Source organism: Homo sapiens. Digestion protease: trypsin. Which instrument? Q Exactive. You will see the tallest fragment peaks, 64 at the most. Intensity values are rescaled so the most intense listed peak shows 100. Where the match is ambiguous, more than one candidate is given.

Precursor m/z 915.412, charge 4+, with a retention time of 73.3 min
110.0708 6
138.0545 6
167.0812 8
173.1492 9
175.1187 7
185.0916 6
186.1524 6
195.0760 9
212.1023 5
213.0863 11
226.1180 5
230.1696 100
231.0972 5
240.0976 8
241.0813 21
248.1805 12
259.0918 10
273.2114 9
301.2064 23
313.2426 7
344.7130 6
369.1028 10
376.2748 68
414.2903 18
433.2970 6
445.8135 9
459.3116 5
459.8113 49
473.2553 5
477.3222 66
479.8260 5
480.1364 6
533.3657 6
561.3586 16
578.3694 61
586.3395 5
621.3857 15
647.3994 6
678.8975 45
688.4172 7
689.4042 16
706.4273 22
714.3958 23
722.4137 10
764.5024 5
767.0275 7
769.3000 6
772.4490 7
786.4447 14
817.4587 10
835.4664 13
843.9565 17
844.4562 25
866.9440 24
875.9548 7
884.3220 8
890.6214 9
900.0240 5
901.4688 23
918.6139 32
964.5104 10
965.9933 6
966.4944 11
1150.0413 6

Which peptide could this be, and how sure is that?
[TMT6plex]-ALFK[TMT6plex]PPEDSQDDES[Phospho]DS[Phospho]DAEEEQTTK[TMT6plex]
Confidence in the match: 0.99

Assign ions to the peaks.
230.1696 is cleaved tag, 231.0972 is int EE-CO, 241.0813 is int EE-H2O, 259.0918 is int EE, 273.2114 is a1, 301.2064 is b1, 344.7130 is y4-H2O^2, 376.2748 is y1, 414.2903 is b2, 459.3116 is y2-H2O, 459.8113 is b4^2, 477.3222 is y2, 533.3657 is a3, 561.3586 is b3, 578.3694 is y3, 621.3857 is b7^2, 678.8975 is b8^2, 688.4172 is y4-H2O, 689.4042 is y4-NH3, 706.4273 is y4, 722.4137 is b9^2, 786.4447 is b10^2, 817.4587 is y5-H2O, 835.4664 is y5, 843.9565 is b11^2, 844.4562 is b11^2 iso1, 890.6214 is a4, 901.4688 is b12^2, 918.6139 is b4, 964.5104 is y6, 965.9933 is b13^2, 966.4944 is b13^2 iso1

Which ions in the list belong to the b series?
b1, b2, b3, b4, b7, b8, b9, b10, b11, b12 and b13.